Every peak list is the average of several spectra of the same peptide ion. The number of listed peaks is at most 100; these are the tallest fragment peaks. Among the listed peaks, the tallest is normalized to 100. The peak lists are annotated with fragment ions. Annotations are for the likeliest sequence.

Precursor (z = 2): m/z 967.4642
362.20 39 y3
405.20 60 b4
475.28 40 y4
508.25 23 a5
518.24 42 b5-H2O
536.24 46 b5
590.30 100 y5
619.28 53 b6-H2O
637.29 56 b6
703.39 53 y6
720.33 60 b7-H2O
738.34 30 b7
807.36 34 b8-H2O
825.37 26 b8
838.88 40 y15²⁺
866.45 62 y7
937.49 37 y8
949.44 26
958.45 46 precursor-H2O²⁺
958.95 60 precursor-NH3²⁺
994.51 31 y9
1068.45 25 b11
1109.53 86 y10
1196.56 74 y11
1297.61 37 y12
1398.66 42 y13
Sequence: GTVFMTTSN(+0.98)GAYIDIQSK
ID confidence: near certain, 99%
PTMs: deamidation on N9; Calculated monoisotopic mass: 1932.9139 Da; Bonds covered: 13 of 17; Order not shown by the fragments: G1-V3, Q16-K18

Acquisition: Sample organism: Zea mays. Fragmentation method: CID.